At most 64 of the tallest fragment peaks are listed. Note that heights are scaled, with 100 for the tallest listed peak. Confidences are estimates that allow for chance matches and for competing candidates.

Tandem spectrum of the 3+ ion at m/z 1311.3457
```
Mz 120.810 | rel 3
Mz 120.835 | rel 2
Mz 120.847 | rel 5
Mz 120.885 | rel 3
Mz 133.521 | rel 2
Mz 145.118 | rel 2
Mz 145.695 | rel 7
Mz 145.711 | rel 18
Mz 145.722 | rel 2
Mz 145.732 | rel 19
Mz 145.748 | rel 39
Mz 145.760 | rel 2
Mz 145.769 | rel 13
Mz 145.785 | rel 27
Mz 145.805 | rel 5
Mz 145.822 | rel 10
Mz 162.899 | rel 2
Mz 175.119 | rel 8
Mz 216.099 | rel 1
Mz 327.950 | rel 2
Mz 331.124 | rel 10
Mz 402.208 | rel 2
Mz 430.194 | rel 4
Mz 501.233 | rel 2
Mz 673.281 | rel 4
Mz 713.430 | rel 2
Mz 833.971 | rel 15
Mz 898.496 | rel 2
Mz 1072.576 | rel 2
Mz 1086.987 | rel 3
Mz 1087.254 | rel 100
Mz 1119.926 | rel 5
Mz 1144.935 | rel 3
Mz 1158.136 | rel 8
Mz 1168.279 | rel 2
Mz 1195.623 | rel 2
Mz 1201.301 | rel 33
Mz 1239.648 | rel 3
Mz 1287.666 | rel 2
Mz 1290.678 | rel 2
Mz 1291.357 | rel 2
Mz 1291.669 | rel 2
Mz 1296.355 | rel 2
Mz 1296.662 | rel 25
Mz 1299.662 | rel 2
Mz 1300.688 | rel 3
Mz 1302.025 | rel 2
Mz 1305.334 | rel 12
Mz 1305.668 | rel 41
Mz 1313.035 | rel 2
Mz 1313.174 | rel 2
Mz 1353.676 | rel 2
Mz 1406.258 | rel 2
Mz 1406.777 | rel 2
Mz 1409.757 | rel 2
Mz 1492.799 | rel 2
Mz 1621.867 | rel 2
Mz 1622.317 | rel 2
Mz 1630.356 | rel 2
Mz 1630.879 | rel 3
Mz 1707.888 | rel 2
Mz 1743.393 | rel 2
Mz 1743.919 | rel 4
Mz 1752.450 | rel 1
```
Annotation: 175.12 [y1], 713.43 [y6], 833.97 [y16++], 1158.14 [y21++], 1630.36 [y31++], 1201.30 [y35+++], 1239.65 [y36+++], 216.10 [b2], 331.12 [b3], 430.19 [b4], 501.23 [b5], 673.28 [b7], 1296.66 [b25++], 1353.68 [b26++], 1406.26 [y26-NH3++], 1621.87 [y31-NH3++], 1707.89 [y33-NH3++], 1743.39 [y34-NH3++], 1305.33 [parent-H2O+++], 1305.67 [parent-NH3+++]
Peptide: TNDVAGDGTTTATVLAESIYREGLRNVTAGANPISLQR - 90%
PTMs: none | Monoisotopic mass: 3931.0035 Da | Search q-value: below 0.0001 | Protein match: Chaperonin GroEL (groEL, B2UKV8) | Measured neutral mass: 3931.015 Da | Stretches of unproven order: T1-N2, G6-D7, G8-E17, S18-E22, G23-R25, V27-N32, P33-Q37

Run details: Sample species: Akkermansia muciniphila ATCC BAA-835. Conditions of this sample: strain: MucT (ATCC BAA-835); material: cells; medium: basal medium; treatment: vehicle control; time: 21 h. The digesting enzyme was trypsin. Spectra were acquired by HCD fragmentation; the instrument was Orbitrap Exploris 480.